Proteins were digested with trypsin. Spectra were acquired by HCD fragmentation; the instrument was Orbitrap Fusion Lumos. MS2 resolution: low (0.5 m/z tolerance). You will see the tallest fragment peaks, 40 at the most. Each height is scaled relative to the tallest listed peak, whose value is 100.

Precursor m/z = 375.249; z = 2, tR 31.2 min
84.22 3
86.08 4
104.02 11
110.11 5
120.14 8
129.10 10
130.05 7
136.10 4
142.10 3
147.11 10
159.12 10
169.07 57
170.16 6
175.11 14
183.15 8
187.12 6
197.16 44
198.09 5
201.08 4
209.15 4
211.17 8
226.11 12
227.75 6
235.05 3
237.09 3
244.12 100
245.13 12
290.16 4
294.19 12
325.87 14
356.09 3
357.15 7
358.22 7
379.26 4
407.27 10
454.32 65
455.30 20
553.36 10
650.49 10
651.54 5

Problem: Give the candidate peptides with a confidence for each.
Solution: VPVPIPK
P(correct): 90%

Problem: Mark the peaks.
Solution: y1+ 147.11 | y2+ 244.12 | y3+ 357.15 | y4+ 454.32 | y4++ 227.75 | y5+ 553.36 | y6+ 650.49 | y6++ 325.87 | b2+ 197.16 | y1-H2O+ 129.10 | y2-H2O+ 226.11 | a2+ 169.07 | L/I immonium 86.08 | y4+ M+1 455.30 | y6+ M+1 651.54

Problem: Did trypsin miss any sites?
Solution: None.

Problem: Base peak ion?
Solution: Assignment for m/z 244.12: y2+, i.e. the last 2 residues (PK), charge 1+.

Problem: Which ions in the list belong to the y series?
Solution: y1, y2, y3, y4, y5 and y6.

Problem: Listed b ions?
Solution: b2.